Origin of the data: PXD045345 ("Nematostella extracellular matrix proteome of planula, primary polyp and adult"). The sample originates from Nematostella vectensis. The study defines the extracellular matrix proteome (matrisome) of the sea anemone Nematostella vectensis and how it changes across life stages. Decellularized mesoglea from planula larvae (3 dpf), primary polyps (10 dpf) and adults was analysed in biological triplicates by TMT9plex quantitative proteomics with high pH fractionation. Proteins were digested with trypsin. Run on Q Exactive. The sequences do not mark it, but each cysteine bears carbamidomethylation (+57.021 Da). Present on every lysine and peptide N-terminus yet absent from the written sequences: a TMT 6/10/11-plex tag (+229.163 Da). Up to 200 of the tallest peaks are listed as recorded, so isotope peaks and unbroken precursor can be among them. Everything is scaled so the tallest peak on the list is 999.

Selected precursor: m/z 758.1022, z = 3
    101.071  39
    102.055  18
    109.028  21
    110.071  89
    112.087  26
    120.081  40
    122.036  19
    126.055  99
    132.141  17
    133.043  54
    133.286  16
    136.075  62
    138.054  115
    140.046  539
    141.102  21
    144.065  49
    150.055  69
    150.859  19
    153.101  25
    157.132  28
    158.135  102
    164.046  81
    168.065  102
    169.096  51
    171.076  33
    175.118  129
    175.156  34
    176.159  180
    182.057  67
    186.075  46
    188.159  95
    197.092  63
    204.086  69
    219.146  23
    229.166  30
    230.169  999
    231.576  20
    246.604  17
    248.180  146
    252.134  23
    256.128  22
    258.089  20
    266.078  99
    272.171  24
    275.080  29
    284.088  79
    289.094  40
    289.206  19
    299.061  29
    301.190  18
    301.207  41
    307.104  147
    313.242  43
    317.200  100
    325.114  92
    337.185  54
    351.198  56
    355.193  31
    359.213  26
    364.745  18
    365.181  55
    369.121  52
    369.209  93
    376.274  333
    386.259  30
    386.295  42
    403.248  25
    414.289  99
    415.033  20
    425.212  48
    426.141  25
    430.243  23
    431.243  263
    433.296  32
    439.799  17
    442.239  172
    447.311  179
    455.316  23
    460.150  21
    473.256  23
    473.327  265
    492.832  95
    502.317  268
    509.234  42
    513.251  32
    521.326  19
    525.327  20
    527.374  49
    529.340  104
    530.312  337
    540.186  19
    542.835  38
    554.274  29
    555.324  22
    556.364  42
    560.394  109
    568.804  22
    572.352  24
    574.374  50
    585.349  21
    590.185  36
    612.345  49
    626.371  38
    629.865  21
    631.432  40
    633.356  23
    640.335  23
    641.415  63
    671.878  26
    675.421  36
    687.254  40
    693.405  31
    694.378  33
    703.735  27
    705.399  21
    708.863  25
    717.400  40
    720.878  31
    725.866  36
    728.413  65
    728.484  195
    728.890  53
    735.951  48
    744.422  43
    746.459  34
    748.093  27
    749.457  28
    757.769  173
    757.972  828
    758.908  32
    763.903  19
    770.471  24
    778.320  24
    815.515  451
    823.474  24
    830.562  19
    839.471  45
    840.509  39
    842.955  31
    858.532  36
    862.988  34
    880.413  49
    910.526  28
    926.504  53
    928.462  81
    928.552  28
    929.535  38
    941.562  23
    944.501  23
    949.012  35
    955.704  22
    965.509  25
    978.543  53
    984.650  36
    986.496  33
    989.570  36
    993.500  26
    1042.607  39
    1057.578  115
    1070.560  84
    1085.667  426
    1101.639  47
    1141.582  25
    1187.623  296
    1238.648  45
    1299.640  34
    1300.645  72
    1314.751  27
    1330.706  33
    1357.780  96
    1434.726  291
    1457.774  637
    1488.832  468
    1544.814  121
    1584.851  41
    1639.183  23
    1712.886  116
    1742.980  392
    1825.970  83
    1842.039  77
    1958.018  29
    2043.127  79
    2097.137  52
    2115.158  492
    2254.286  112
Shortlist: {"SNVPTKPCDSPALAK": "secure, 99%"}
Mods: only the fixed ones; Chemical formula: C91[13C]12H173N22[15N]3O29S; Explained intensity: 38%; From protein: Dystroglycan 1 (NEMVEDRAFT_v1g244701, A7SEJ5); Protein positions: 1369-1383; Measured neutral mass: 2271.285 Da; Termini: one end was not made by the enzyme; Order not fixed by the main ion series: P7-C8
Assignments:
m/z 133.04: imm. C(cam)
m/z 230.17: intact tag
m/z 256.13: int SPA
m/z 289.21: a1
m/z 317.20: b1
m/z 364.75: y5^2+
m/z 369.21: int SPAL
m/z 376.27: y1
m/z 403.25: a2
m/z 431.24: b2
m/z 447.31: y2
m/z 460.15: int PCDS
m/z 502.32: a3
m/z 530.31: b3
m/z 556.36: int PTK
m/z 560.39: y3
m/z 631.43: y4
m/z 671.88: b8^2+
m/z 720.88: b9-NH3^2+
m/z 728.41: b5
m/z 728.48: y5
m/z 763.90: b10-H2O^2+
m/z 815.52: y6
m/z 823.47: y11^2+
m/z 862.99: y12-H2O^2+
m/z 949.01: b14^2+
m/z 978.54: y14^2+
m/z 1085.67: b6
m/z 1187.62: y9
m/z 1457.77: b9
m/z 1544.81: b10
m/z 1712.89: b12
m/z 1742.98: y12
m/z 1825.97: b13
m/z 1842.04: y13